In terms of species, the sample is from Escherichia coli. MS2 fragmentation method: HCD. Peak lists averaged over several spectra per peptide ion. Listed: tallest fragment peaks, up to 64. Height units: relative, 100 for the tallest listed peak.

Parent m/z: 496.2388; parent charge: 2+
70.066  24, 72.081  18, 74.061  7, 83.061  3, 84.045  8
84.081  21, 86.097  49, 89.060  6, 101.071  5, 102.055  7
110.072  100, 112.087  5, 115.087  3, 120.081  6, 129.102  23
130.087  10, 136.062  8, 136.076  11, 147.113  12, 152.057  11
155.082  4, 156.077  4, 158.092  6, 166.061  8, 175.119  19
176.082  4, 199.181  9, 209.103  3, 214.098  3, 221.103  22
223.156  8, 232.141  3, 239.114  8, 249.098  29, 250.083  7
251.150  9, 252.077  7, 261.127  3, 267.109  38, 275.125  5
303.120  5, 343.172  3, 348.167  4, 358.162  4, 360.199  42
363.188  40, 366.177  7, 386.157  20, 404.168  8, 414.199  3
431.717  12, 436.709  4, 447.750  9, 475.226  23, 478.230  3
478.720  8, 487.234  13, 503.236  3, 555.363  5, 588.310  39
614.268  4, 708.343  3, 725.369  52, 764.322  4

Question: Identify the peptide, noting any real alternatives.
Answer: {"EHHLDQGR": 0.99}

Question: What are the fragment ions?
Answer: 84.045 -> immonium E-H2O, 86.097 -> immonium L/I, 101.071 -> immonium Q, 102.055 -> a1, 110.072 -> immonium H, 112.087 -> immonium R-NH3, 158.092 -> y1-NH3, 175.119 -> y1, 223.156 -> internal HL-CO, 232.141 -> y2, 239.114 -> a2, 249.098 -> b2-H2O, 251.150 -> internal HL, 267.109 -> b2, 275.125 -> internal HH, 343.172 -> y3-NH3, 360.199 -> y3, 363.188 -> y6(2+), 366.177 -> internal HLD, 386.157 -> b3-H2O, 404.168 -> b3, 414.199 -> internal LDQG, 431.717 -> y7(2+), 475.226 -> y4, 487.234 -> precursor-H2O(2+), 503.236 -> internal HHLD, 588.310 -> y5, 614.268 -> b5-H2O, 708.343 -> y6-NH3, 725.369 -> y6

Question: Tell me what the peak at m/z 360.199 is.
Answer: Peak at m/z 360.199, assigned y3: the last 3 residues (QGR), charge 1+.